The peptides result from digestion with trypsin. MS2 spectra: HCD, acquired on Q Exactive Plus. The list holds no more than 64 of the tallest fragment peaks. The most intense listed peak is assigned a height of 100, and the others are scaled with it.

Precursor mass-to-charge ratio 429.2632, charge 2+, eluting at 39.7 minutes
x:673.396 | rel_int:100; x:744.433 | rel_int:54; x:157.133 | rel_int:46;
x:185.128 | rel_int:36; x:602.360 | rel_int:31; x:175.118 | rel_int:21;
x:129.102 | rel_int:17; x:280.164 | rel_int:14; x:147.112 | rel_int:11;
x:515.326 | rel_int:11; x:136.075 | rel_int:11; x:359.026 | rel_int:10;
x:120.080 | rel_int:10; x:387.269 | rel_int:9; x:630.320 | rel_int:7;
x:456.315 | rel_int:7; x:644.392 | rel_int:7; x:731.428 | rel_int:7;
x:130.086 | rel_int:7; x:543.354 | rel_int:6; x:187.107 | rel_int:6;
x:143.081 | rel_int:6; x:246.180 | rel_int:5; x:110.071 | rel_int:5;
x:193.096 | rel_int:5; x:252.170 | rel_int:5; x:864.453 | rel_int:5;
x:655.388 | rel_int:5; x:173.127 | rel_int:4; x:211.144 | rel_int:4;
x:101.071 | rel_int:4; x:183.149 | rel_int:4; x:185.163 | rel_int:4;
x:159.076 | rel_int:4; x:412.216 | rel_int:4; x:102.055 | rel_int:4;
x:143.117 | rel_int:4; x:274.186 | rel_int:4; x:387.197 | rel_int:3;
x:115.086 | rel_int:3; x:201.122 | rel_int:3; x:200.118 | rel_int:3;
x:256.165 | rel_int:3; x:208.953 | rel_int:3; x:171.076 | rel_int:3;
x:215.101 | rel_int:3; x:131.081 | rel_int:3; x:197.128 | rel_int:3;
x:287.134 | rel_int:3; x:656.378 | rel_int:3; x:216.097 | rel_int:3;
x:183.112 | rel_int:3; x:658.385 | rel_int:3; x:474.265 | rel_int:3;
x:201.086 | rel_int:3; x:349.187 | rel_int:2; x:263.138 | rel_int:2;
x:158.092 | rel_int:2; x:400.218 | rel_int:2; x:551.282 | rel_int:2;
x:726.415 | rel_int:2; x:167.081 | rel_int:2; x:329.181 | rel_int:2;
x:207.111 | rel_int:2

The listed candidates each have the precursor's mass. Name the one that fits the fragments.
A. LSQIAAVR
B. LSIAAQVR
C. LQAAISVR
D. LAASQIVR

LAASQIVR, option D. Ion types: b and y; matched: 5 for A, 4 for B, 3 for C and 9 for D.

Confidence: 99%
Peaks accounted for: 101.071 Imm-Q, 115.086 internal AA-CO, 131.081 internal AS-CO, 143.081 internal AA, 157.133 a(2), 158.092 y(1)-NH3, 159.076 internal AS, 175.118 y(1), 185.128 b(2), 216.097 internal SQ, 256.165 b(3), 274.186 y(2), 287.134 internal ASQ, 329.181 internal SQI, 387.269 y(3), 400.218 internal ASQI, 515.326 y(4), 602.360 y(5), 655.388 y(6)-H2O, 673.396 y(6), 744.433 y(7)